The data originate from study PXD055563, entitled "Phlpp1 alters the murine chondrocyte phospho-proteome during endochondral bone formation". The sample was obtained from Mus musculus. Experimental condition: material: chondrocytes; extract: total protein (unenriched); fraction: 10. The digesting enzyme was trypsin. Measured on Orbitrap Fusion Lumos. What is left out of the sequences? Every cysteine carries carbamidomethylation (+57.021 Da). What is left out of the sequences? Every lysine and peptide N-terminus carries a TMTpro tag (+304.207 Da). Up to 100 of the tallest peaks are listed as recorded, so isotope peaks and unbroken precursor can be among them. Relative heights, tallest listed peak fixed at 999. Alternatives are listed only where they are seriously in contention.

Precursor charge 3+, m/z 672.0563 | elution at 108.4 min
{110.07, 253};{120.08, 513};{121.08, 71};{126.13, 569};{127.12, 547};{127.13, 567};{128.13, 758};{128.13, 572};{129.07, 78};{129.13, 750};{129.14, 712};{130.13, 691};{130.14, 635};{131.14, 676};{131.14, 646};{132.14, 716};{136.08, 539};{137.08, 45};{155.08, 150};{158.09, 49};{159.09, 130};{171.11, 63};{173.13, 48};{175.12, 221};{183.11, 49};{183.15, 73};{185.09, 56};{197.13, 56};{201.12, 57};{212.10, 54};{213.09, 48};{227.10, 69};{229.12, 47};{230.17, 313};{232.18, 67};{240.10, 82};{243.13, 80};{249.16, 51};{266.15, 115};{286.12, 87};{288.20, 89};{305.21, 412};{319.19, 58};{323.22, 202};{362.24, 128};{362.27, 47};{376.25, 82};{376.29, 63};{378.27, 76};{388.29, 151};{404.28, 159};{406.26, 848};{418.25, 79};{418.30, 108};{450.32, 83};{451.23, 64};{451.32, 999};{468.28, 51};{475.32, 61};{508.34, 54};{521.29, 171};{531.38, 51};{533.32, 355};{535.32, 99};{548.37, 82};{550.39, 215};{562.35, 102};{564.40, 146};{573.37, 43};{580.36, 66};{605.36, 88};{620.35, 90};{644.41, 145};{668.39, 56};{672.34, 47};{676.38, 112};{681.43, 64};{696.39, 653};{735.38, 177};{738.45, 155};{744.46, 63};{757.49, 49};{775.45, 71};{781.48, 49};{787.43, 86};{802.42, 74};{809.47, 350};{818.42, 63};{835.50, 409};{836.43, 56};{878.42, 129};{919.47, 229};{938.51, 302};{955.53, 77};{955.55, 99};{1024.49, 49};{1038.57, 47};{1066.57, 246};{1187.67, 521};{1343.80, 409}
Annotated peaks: 126.13 [tag reporter] | 127.12 [tag reporter] | 127.13 [tag reporter] | 128.13 [tag reporter] | 128.13 [tag reporter] | 129.13 [tag reporter] | 129.14 [tag reporter] | 130.13 [tag reporter] | 130.14 [tag reporter] | 131.14 [tag reporter] | 131.14 [tag reporter] | 132.14 [tag reporter] | 136.08 [imm Y] | 137.08 [imm Y M+1] | 286.12 [int PGM] | 305.21 [cleaved tag] | 376.29 [a1] | 404.28 [b1] | 418.25 [y5^2+] | 451.32 [y1] | 533.32 [b2] | 550.39 [y2] | 668.39 [a3] | 681.43 [y3] | 696.39 [b3] | 738.45 [y4] | 781.48 [a4] | 809.47 [b4] | 835.50 [y5] | 938.51 [b5] | 1038.57 [a6] | 1066.57 [b6] | 1187.67 [y8-H2O]
Leading candidate: VEYLEQLPGMVK (almost certain, 99%)
Modified residues: only the fixed ones
Theoretical neutral mass: 2013.1466 Da
Explained intensity: 64%
Backbone bonds with an ion: 11 of 11
Protein's organism: Mus musculus
Precursor neutral mass: 2013.147 Da
Order not shown by the fragments: none